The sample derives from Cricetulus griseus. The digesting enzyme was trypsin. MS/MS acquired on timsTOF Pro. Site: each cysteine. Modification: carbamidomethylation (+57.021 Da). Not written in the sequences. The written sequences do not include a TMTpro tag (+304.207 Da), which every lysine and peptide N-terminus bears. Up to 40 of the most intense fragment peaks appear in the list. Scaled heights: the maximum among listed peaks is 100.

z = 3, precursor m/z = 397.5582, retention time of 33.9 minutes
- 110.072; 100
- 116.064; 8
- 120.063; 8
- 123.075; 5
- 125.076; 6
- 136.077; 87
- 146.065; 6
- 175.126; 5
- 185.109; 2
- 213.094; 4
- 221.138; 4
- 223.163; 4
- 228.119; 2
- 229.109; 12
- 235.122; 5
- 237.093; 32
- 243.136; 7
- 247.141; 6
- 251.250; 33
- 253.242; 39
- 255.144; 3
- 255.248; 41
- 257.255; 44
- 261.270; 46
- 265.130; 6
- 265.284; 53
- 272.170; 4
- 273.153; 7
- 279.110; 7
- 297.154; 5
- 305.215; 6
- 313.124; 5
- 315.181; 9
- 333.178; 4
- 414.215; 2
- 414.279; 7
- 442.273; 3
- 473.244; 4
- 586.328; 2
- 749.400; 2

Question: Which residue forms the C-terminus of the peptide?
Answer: Arginine, i.e. R.

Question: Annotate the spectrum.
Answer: 110.072 = immonium H, 136.077 = immonium Y, 228.119 = y4-18(2+), 255.144 = y2-17, 272.170 = y2, 305.215 = intact tag, 414.279 = a1, 442.273 = b1, 473.244 = y4, 586.328 = y5

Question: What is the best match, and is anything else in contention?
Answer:
1. HYISNPR, strong

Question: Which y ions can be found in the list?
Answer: y2, y4 and y5.

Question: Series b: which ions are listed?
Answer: b1.